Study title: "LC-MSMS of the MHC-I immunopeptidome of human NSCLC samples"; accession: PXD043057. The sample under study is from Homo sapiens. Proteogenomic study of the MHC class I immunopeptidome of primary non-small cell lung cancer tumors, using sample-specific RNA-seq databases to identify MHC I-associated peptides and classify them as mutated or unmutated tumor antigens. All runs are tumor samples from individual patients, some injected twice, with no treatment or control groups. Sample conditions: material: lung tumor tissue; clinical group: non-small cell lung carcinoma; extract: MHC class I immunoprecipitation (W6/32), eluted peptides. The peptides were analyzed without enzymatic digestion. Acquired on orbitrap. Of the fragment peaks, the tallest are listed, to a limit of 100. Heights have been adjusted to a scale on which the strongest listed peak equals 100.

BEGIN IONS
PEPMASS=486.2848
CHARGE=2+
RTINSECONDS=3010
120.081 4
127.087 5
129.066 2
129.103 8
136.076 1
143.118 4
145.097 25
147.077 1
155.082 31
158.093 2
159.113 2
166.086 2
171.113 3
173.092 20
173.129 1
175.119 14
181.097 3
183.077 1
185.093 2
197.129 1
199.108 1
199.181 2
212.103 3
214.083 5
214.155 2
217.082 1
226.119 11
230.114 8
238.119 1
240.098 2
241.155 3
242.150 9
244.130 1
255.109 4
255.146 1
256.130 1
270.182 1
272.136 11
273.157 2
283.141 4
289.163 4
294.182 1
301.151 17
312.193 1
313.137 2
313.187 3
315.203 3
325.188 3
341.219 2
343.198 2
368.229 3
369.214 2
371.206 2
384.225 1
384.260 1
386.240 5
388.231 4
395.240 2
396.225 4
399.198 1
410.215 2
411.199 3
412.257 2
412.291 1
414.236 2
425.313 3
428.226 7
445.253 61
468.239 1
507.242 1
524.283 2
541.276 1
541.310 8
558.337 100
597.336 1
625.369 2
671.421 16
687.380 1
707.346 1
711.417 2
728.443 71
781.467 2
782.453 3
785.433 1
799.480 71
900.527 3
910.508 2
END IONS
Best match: ATAGIIGVNR (confidence 0.99)
Modifications: none
Calculated monoisotopic mass: 970.5560 Da
Mass error: -1.0 ppm
Intensity explained: 84%
Measured neutral mass: 970.555 Da
Assigned peaks: 129.07 [AG internal], 143.12 [GI-CO internal], 145.10 [a2], 155.08 [b2-H2O], 158.09 [y1-NH3], 171.11 [GI internal], 173.09 [b2], 175.12 [y1], 212.10 [TAG-H2O internal], 226.12 [b3-H2O], 230.11 [TAG internal], 242.15 [AGI internal], 244.13 [b3], 270.18 [IGV internal], 272.14 [y2-NH3], 273.16 [a4], 283.14 [b4-H2O], 289.16 [y2], 301.15 [b4], 341.22 [GIIG internal], 343.20 [TAGI internal], 371.21 [y3-NH3], 384.23 [IGVN internal], 386.24 [a5], 388.23 [y3], 396.23 [b5-H2O], 414.24 [b5], 428.23 [y4-NH3], 445.25 [y4], 541.31 [y5-NH3], 558.34 [y5], 671.42 [y6], 711.42 [y7-NH3], 728.44 [y7], 782.45 [y8-NH3], 799.48 [y8], 900.53 [y9]